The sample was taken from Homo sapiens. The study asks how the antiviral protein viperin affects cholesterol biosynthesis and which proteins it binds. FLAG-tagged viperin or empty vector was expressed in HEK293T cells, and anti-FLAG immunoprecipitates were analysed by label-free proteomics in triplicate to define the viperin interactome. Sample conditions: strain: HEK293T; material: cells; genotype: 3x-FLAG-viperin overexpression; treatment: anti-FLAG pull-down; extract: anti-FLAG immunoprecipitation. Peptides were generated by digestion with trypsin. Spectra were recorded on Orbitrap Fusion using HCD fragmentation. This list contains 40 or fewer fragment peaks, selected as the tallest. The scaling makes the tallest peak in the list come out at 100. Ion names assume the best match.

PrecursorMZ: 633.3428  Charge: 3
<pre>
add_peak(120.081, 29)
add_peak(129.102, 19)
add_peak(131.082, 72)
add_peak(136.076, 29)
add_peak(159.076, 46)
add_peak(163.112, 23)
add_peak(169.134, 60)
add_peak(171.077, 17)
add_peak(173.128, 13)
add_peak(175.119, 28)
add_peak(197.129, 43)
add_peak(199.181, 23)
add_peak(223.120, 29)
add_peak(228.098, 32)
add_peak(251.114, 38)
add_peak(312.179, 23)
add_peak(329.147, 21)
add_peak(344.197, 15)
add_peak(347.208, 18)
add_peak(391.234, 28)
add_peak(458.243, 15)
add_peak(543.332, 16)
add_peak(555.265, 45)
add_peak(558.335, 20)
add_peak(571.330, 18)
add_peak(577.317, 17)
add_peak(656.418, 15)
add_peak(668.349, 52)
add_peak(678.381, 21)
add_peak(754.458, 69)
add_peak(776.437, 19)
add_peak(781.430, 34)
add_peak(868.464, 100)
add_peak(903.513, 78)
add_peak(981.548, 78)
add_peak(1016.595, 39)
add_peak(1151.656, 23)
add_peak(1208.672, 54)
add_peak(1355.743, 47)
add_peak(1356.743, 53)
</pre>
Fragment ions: 175.119 -> y1+ | 312.179 -> y2+ | 555.265 -> y4+ | 668.349 -> y5+ | 781.430 -> y6+ | 868.464 -> y7+ | 981.548 -> y8+ | 1151.656 -> y10+ | 1208.672 -> y11+ | 1355.743 -> y12+ | 678.381 -> y12++ | 776.437 -> y14++ | 159.076 -> b2+ | 228.098 -> b3-H2O+ | 329.147 -> b4-H2O+ | 131.082 -> a2+ | 169.134 -> int PV-CO | 197.129 -> int PV | 344.197 -> int PVF | 458.243 -> int PVFGG | 120.081 -> imm(F) | 1356.743 -> y12+ isotope
Peptide call: SASTPVFGGILSLINEHR
Probability: 99%
Modifications: none
Formula: C84H136N24O26
Monoisotopic mass: 1897.0058 Da
Explained intensity: 64%
Bond coverage: 12 of 17
Taxon: Homo sapiens
Precursor neutral mass: 1897.007 Da
Cleavage: one end was not made by the enzyme
Stretches of unproven order: S1-A2, S3-T4, P5-V6, G9-I10, N15-E16